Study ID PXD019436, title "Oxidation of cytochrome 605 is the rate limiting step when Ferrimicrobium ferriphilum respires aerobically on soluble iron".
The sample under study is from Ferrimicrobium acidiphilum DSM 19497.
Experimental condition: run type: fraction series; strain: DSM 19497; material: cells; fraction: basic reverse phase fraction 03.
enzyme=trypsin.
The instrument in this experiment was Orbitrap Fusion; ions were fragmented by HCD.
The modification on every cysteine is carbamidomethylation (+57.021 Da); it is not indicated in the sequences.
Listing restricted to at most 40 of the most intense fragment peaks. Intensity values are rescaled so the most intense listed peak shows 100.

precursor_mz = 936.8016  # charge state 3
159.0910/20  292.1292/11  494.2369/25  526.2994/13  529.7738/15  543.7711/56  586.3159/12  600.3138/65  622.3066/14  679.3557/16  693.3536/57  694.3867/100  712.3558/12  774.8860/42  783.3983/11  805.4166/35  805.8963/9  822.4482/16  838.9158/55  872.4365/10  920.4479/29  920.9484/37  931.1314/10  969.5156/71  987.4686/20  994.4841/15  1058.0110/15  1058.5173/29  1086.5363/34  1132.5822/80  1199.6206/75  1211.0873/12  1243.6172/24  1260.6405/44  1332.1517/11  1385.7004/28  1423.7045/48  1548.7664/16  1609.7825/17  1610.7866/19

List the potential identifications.
AAEVNHHLDVLWYQYFQPAHLEK
Assignment confidence: 99%
Next best: none found

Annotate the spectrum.
526.30  y4
694.39  y6 +PA
822.45  y7 +Q
969.52  y8 +F
1132.58  y9 +Y
1260.64  y10 +Q
1423.70  y11 +Y
712.36  y11^2
1609.78  y12 +W
872.44  b8
987.47  b9 +D
494.24  b9^2
1086.54  b10 +V
543.77  b10^2
1199.62  b11 +L
600.31  b11^2
1385.70  b12 +W
693.35  b12^2
1548.77  b13 +Y
774.89  b13^2
838.92  b14^2 +Q
920.45  b15^2 +Y
1058.01  b17^2 +FQ
805.42  y7-NH3
1243.62  y10-NH3
1211.09  y19-NH3^2
931.13  p-NH3^3
292.13  internal YQ
159.09  imm(W)
920.95  b15^2 13C
1058.52  b17^2 13C
1610.79  y12 13C

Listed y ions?
y4, y6, y7, y8, y9, y10, y11 and y12.

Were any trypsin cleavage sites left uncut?
None present.